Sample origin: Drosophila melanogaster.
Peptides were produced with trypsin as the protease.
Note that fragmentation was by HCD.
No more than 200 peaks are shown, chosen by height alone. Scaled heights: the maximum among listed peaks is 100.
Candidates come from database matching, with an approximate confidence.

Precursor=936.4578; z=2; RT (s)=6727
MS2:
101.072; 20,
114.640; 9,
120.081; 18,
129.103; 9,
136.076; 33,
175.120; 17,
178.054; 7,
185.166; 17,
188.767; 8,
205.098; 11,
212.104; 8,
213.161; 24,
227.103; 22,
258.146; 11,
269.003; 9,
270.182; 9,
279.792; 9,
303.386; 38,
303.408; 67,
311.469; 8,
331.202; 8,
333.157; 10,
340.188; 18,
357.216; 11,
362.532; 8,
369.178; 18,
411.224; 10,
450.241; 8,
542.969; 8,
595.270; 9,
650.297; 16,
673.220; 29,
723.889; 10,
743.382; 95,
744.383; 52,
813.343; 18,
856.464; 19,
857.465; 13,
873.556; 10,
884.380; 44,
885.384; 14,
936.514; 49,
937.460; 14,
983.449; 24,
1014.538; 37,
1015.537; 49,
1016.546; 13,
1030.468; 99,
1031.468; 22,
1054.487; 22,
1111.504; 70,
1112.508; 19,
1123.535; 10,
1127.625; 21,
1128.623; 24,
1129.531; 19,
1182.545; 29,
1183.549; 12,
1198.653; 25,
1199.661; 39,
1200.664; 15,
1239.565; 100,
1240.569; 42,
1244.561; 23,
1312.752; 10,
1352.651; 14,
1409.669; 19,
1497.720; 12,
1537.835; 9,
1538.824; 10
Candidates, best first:
1) VLYSGIGAGAVASMC[Carbamidomethyl]YPR (highly likely, 90%)
Mods: carbamidomethylation on C15
Formula: C82H130N22O24S2
Calculated mass: 1870.9070 Da
Explained intensity: 33%
Backbone bonds with an ion: 12 of 17
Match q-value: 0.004
Source protein: MICOS complex subunit (Mic26-27, Q9VEY5)
Location: 144-161
Labelled peaks: 1239.57 = y12; 1111.50 = y10; 884.38 = y7; 1240.57 = y12 13C; 136.08 = immonium Y; 1182.55 = y11; 213.16 = b2; 983.45 = y8; 1054.49 = y9; 1112.51 = y10 13C; 1409.67 = y14; 813.34 = y6; 175.12 = y1; 185.17 = a2; 885.38 = y7 13C; 1352.65 = y13; 1183.55 = y11 13C; 258.15 = internal-SGI; 595.27 = y4